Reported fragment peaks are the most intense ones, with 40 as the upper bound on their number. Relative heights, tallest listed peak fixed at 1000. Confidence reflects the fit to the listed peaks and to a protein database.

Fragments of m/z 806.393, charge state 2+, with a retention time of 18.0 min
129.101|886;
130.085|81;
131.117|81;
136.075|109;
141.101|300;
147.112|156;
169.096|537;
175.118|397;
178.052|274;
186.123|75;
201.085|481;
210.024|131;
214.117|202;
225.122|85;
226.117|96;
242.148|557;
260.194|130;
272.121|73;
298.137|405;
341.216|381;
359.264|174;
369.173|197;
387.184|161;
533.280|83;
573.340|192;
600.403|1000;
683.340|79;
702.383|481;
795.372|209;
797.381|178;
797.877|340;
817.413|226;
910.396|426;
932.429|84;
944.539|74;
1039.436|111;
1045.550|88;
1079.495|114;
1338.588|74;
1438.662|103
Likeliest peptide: [+57.0215]-VGYRFDDEGNKVR
Confidence: 0.70
Assignments: a1 at 129.101 | immonium Y at 136.075 | y1 at 175.118 | a2 at 186.123 | b2 at 214.117 | b4 at 533.280 | y5 at 573.340 | y6 at 702.383 | b6 at 795.372 | precursor-H2O++ at 797.381 | precursor-NH3++ at 797.877 | y7 at 817.413 | b7 at 910.396 | y8 at 932.429 | b8 at 1039.436 | y9 at 1079.495 | b11 at 1338.588 | y12-NH3 at 1438.662

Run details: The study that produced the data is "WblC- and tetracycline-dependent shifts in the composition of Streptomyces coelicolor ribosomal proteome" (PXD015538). Taxon: Streptomyces coelicolor A3(2). YEME cultures treated with 0.25 µg/ml tetracycline for 2 h; 70S ribosomes purified by sucrose gradient, urea denatured, reduced, alkylated, trypsin digested, C18 cleaned; nanoLC C18 100 min gradient, Q Exactive HCD, label-free quantification in MaxQuant. Experimental condition: strain: A3(2); material: 70S ribosome fraction; genotype: wild type; treatment: untreated. Cleaved with trypsin. Spectra were acquired by HCD fragmentation; the instrument was Q Exactive.